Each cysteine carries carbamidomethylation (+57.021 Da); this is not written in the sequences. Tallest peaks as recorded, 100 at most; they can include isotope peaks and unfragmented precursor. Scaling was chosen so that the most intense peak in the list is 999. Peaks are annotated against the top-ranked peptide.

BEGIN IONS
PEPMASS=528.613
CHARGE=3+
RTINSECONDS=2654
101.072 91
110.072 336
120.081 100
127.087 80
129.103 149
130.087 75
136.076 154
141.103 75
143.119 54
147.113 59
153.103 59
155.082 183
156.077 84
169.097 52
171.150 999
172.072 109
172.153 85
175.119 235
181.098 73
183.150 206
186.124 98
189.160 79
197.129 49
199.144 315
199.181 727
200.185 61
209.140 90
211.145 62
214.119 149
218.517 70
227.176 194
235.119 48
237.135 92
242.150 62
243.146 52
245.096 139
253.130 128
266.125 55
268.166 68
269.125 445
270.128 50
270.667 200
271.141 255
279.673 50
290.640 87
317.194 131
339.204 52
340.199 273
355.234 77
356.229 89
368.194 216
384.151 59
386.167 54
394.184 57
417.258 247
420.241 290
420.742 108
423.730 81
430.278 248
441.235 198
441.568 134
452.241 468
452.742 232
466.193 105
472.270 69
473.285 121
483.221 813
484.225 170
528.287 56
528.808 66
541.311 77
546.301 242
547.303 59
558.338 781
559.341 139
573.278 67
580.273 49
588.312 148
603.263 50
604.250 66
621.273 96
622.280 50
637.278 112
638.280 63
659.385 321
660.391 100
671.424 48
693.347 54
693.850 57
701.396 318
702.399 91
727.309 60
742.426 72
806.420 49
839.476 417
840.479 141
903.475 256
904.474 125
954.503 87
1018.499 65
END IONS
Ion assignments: 171.150 a2+; 172.153 a2+ isotope; 175.119 y1+; 199.144 b2+; 269.125 internal PGN; 270.128 internal PGN isotope; 271.141 internal GNV; 368.194 internal VPGN; 386.167 internal GNVD; 417.258 y2+; 420.241 y6-CH4SO++; 420.742 y6-CH4SO++ isotope; 452.241 y6++; 452.742 y6++ isotope; 483.221 internal PGNVD; 484.225 internal PGNVD isotope; 528.287 y3-H2O+; 546.301 y3+; 547.303 y3+ isotope; 580.273 internal PGNVDP; 659.385 y4+; 660.391 y4+ isotope; 693.347 y11++; 693.850 y11++ isotope; 742.426 y5-CH4SO+; 806.420 y5+; 839.476 y6-CH4SO+; 840.479 y6-CH4SO+ isotope; 903.475 y6+; 904.474 y6+ isotope; 954.503 y7-CH4SO+; 1018.499 y7+
Best match: VVPGNVDPM[+15.9949]LEK[+114.0429]R, 0.99
Mods: oxidation on M9 and a diglycine remnant of ubiquitin on K12; Formula: C67H114N20O22S; Monoisotopic mass: 1582.8137 Da; Bonds covered: 8 of 12; Species: Homo sapiens; Observed mass: 1582.817 Da

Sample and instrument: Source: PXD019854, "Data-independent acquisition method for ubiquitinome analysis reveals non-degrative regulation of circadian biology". The sample derives from Homo sapiens. Experimental condition: strain: U2OS; material: cells; treatment: MG132 (proteasome inhibitor); dose: 10 µM; time: 4 h; medium: DMEM with 10% fetal bovine serum; extract: diGly (K-ε-GG) antibody enrichment; fraction: pool P1. The proteins were cleaved with trypsin. The instrument in this experiment was Q Exactive; ions were fragmented by HCD.